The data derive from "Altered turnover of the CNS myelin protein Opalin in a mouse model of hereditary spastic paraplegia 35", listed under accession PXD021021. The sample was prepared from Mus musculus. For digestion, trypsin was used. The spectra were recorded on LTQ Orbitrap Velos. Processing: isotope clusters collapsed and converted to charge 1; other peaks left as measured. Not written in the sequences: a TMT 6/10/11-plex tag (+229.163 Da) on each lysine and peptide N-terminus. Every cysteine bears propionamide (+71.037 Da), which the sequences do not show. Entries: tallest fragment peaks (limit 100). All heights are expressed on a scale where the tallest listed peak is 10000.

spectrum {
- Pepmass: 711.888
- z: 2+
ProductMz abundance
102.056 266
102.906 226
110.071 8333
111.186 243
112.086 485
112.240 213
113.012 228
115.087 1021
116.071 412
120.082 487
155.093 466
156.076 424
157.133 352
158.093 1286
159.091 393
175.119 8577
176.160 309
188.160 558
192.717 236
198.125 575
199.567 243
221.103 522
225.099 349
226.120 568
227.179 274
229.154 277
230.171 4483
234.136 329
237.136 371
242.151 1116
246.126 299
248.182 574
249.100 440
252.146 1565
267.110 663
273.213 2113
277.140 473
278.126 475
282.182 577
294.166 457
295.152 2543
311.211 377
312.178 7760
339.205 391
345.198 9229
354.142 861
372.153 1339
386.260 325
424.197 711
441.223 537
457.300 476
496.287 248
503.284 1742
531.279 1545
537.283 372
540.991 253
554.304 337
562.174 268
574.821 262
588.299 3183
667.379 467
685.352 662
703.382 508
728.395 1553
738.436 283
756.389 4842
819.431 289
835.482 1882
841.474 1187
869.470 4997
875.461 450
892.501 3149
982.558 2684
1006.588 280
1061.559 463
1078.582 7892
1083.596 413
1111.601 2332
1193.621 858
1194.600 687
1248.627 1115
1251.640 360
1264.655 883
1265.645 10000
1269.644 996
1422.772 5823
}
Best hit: DWGPALLEHR
Est. probability: 99%
Share of listed intensity explained: 72%
Bond coverage: 9 of 9
Protein match: Sodium- and chloride-dependent glycine transporter 1 (Slc6a9, P28571)
Residues: 639-648
Species: Mus musculus
Stretches of unproven order: none
Peak annotations: [(175.119, "y1"), (312.178, "y2"), (441.223, "y3"), (554.304, "y4"), (835.482, "y7"), (892.501, "y8"), (1078.582, "y9"), (345.198, "b1"), (531.279, "b2"), (588.299, "b3"), (685.352, "b4"), (756.389, "b5"), (869.470, "b6"), (982.558, "b7"), (1111.601, "b8"), (158.093, "y1-NH3"), (294.166, "y2-H2O"), (295.152, "y2-NH3"), (424.197, "y3-NH3"), (537.283, "y4-NH3"), (1061.559, "y9-NH3"), (503.284, "a2"), (728.395, "a5"), (841.474, "a6"), (703.382, "precursor-NH3++"), (1422.772, "precursor"), (226.120, "internal GPA"), (249.100, "internal EH-H2O"), (267.110, "internal EH"), (282.182, "internal PAL"), (339.205, "internal GPAL"), (102.056, "immonium E"), (110.071, "immonium H"), (112.086, "immonium R-NH3"), (159.091, "immonium W"), (230.171, "whole tag")]